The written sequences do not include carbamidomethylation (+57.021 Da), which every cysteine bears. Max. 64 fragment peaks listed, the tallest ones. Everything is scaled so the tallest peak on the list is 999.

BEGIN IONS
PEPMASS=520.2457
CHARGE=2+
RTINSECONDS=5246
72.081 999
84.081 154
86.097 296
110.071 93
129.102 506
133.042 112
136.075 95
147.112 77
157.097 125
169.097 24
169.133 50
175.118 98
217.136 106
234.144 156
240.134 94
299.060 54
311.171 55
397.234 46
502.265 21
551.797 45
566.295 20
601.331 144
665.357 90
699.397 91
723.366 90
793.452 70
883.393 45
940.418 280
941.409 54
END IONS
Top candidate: VGCDNFLSK [0.99]
Modifications: only the fixed ones | Share of listed intensity explained: 69% | Bond coverage: 5 of 8 | Organism: Pseudomonas putida | Observed mass: 1038.477 Da | Stretches of unproven order: D4-L7
Annotated peaks: [(147.112, "y1 +K"), (234.144, "y2 +S"), (723.366, "y6"), (883.393, "y7 +C"), (940.418, "y8 +G"), (157.097, "b2 +VG"), (129.102, "a2"), (72.081, "immonium V"), (84.081, "immonium K-NH3"), (86.097, "immonium L/I"), (133.042, "immonium C(cam)")]

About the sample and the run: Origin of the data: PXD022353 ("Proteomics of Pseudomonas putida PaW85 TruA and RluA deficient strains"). The sample was obtained from Pseudomonas putida KT2440. Recorded for this sample: strain: PaW85 (KT2440 isogenic); material: whole cells; genotype: wild type; medium: M9 glucose + casamino acids; time: mid-log phase. The protease used was trypsin. The peptides were measured on LTQ Orbitrap XL.